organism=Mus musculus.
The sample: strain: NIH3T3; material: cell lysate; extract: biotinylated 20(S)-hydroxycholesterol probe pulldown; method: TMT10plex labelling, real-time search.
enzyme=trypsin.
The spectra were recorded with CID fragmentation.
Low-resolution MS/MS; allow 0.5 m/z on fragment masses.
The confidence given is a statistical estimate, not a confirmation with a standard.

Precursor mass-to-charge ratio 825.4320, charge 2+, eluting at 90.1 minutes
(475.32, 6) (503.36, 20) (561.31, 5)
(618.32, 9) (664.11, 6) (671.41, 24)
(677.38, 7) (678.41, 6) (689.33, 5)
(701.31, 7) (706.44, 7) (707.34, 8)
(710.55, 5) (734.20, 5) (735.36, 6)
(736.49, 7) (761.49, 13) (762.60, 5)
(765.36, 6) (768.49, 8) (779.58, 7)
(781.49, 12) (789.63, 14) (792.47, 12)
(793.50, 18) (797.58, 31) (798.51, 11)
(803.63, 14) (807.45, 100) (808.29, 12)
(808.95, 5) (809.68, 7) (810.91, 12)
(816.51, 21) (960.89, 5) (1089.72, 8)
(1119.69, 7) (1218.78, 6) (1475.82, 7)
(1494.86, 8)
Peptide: [+229.1629]-STLSTQLEEQER - 99%
PTMs: a TMT 6/10/11-plex tag on the N-terminus
Chemical formula: C65[13C]4H117N18[15N]O27
Calculated monoisotopic mass: 1648.8471 Da
Mass error: +1.4 ppm
Bond coverage: 7 of 11
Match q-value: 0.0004
Measured neutral mass: 1648.849 Da
Stretches of unproven order: S1-L3, T5-Q6, Q10-E11
Peak assignments:
(475.32, 6) [none] (503.36, 20) [a3] (561.31, 5) [y4]
(618.32, 9) [b4] (664.11, 6) [none] (671.41, 24) [none]
(677.38, 7) [none] (678.41, 6) [none] (689.33, 5) [none]
(701.31, 7) [b5-H2O] (706.44, 7) [none] (707.34, 8) [none]
(710.55, 5) [none] (734.20, 5) [none] (735.36, 6) [none]
(736.49, 7) [none] (761.49, 13) [none] (762.60, 5) [none]
(765.36, 6) [none] (768.49, 8) [none] (779.58, 7) [none]
(781.49, 12) [none] (789.63, 14) [none] (792.47, 12) [none]
(793.50, 18) [none] (797.58, 31) [none] (798.51, 11) [none]
(803.63, 14) [y6] (807.45, 100) [none] (808.29, 12) [none]
(808.95, 5) [none] (809.68, 7) [none] (810.91, 12) [none]
(816.51, 21) [precursor-H2O++] (960.89, 5) [b7] (1089.72, 8) [b8]
(1119.69, 7) [y9] (1218.78, 6) [b9] (1475.82, 7) [b11]
(1494.86, 8) [none]